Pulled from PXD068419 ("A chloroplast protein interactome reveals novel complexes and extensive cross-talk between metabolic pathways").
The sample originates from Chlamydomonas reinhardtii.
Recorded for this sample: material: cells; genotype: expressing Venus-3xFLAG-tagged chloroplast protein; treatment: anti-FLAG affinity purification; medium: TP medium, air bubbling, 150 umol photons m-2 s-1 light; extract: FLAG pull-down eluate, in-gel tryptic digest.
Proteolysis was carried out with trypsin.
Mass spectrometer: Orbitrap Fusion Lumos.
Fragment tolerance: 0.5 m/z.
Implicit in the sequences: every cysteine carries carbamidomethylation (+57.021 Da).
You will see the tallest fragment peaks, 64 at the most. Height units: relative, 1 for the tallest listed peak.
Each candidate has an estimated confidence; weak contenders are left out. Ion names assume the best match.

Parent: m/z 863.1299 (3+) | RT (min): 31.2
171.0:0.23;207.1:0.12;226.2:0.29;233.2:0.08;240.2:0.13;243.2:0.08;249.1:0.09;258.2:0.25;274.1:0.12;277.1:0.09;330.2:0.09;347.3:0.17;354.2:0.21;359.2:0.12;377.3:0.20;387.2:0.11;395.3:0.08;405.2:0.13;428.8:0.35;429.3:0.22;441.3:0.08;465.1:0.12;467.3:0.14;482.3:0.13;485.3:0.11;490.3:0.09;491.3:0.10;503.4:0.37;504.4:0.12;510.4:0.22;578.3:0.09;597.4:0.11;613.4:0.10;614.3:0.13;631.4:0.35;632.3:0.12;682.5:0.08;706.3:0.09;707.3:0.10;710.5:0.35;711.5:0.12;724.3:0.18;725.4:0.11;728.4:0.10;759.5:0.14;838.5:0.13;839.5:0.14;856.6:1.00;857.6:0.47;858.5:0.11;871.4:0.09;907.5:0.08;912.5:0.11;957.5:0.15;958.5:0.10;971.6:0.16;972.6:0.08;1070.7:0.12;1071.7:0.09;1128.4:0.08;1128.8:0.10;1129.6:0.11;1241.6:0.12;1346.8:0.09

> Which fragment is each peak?
y8 (856.6), y8 M+1 (857.6), y5 (503.4), y8^2 (428.8), y6 (631.4), b3 (258.2), b2 (171.0), a4 (377.3), y3 (347.3), y9 (971.6), y7 (759.5), y8-NH3 (839.5), b4 (405.2), b3-H2O (240.2), y15^2 or y8-H2O (838.5), y10 (1070.7), b11 (1241.6), y6 M+1 (632.3), y5 M+1 (504.4), b4-H2O (387.2), b8 (912.5), y5-H2O (485.3), y6-H2O (613.4), a5 (490.3), y12 (1346.8), y3-NH3 (330.2), y2-NH3 (243.2), y16^2 (907.5), b10 (1128.4), y9 M+1 (972.6)

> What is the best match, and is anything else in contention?
LGSFLEQHSELFEVDPKKGVSLK
How sure: very high, 99%

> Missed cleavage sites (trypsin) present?
Yes, 2; the enzyme did not cut after K17 and K18.

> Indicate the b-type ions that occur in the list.
b2, b3, b4, b8, b10 and b11.

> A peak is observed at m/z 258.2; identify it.
The ion at m/z 258.2 is b3, corresponding to the first 3 residues (LGS), charge 1+.